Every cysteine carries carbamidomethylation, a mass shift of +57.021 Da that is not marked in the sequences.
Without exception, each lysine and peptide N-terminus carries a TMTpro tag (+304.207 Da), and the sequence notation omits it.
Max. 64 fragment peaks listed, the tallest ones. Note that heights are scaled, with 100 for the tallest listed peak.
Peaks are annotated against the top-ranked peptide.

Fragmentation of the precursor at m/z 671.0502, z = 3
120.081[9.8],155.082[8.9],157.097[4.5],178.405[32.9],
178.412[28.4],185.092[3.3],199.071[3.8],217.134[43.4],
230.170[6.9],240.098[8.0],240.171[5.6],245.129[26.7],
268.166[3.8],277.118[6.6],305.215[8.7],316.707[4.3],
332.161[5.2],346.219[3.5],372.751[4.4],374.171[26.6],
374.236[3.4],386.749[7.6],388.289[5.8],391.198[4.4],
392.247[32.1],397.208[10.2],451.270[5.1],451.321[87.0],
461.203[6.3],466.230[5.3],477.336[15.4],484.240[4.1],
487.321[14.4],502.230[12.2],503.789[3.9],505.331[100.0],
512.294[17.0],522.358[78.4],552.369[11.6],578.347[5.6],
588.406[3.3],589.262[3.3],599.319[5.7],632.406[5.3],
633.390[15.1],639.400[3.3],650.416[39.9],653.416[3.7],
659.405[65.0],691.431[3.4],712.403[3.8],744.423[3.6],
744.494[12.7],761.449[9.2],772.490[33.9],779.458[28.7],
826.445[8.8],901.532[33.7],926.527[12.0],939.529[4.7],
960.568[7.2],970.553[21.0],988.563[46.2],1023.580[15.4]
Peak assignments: y1 +K = 451.321, y2 +A = 522.358, y3 +Q = 650.416, y4 +E = 779.458, y5 +F = 926.527, y6 +P = 1023.580, y6++ = 512.294, b1 +S = 392.247, b2 +I = 505.331, b4 +PG = 659.405, b5 +I = 772.490, b6 +E = 901.532, b7 +S = 988.563, y3-H2O = 632.406, y3-NH3 = 633.390, y4-H2O = 761.449, b2-H2O = 487.321, b7-H2O = 970.553, a2 = 477.336, a5 = 744.494, a7 = 960.568, internal PG = 155.082, internal SP-CO = 157.097, internal SP = 185.092, internal PF-CO = 217.134, internal PF = 245.129, internal IPG = 268.166, internal FE = 277.118, internal SPF = 332.161, internal PFE = 374.171, internal PGIE = 397.208, internal ESPF = 461.203, internal PGIES = 484.240, internal PFEQ = 502.230, immonium F = 120.081, intact tag = 305.215
Top candidate: SIPGIESPFEQAK
Conf.: 99%
Calculated monoisotopic mass: 2010.1283 Da; Intensity explained: 82%; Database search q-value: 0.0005; Species: Homo sapiens; Neutral mass: 2010.129 Da; Residues whose order the peaks leave open: P3-G4

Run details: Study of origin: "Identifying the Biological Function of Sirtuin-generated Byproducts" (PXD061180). The sample was taken from Homo sapiens. Sample details: strain: HCT116; material: cell lysate; extract: soluble fraction after 48-58 °C heat gradient; multiplexed treatments: water control, O-acetyl-ADP-ribose, ADP-ribose, nicotinamide, NAD, AMP (1 mM each). Enzyme used for proteolysis: trypsin. MS instrument: Orbitrap Fusion Lumos | fragmentation: HCD.